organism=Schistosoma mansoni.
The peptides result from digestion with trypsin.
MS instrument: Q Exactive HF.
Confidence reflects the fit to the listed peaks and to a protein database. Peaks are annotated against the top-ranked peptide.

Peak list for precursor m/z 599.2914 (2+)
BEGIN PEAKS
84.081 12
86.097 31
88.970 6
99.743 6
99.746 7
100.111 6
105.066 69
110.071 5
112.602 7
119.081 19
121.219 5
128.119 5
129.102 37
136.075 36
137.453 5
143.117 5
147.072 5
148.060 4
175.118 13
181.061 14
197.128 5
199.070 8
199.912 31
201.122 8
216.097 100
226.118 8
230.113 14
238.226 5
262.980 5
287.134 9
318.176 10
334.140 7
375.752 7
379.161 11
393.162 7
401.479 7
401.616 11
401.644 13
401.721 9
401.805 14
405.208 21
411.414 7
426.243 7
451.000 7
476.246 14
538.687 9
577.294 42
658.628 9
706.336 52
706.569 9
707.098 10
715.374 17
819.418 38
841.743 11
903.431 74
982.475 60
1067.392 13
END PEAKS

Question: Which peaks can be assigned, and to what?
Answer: y3 +GNK = 318.176, y4 +S = 405.208, y5 +A = 476.246, y6 +T = 577.294, y7 +E = 706.336, y8 +I = 819.418, y9 +Y = 982.475, b2 +SQ = 216.097, b3 +Y = 379.161, y1-H2O = 129.102, y5-NH3(2+) = 230.113, b2-NH3 = 199.070, imm(K-NH3) = 84.081, imm(L/I) = 86.097, imm(Y) = 136.075

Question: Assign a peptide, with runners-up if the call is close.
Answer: SQYIETASGNK, probability 0.99

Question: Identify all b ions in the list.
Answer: b2 and b3.

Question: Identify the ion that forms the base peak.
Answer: Peak m/z 216.097 -> b2: the first 2 residues (SQ), charge 1+.

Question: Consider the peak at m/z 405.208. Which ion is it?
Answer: The ion observed at m/z 405.208 is y4. It represents the last 4 residues (SGNK), charge 1+.